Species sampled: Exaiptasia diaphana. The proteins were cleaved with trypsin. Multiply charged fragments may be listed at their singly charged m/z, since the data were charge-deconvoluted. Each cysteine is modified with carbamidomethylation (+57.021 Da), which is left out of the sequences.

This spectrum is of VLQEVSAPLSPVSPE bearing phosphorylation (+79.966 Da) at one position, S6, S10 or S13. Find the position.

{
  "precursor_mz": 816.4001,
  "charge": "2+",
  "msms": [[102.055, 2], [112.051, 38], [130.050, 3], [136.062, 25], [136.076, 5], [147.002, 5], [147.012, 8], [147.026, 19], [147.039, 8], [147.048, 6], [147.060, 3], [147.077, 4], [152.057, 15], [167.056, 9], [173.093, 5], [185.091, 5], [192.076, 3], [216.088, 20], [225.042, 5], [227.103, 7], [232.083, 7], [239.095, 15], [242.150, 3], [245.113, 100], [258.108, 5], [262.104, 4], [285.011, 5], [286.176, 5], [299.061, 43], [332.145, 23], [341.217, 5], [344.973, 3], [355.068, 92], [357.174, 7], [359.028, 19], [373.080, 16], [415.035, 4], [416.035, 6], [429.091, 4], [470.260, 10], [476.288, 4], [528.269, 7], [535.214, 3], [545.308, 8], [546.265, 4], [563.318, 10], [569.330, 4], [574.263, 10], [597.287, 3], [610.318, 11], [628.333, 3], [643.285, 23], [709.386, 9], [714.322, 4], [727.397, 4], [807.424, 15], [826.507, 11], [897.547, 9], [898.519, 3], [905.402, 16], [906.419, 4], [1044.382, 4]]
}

Modification at S10 explains y3+ at 332.145 and y5+ at 528.269; modification at S13 does not. Supporting ion data: b7+ at 727.397 and y8+ at 905.402. Fit: S10, not S6. The modification is assigned to S10: VLQEVSAPLS(+79.97)PVSPE.

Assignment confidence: 99%
Labelled peaks:
245.113 y2+
332.145 y3+
528.269 y5+
905.402 y8+
341.217 b3+
470.260 b4+
569.330 b5+
727.397 b7+
130.050 y1-H2O+
227.103 y2-H2O+
597.287 y6-H3PO4+
709.386 b7-H2O+
807.424 b8-NH3+
357.174 int QEV
574.263 int PLS(+79.97)PV
102.055 immonium E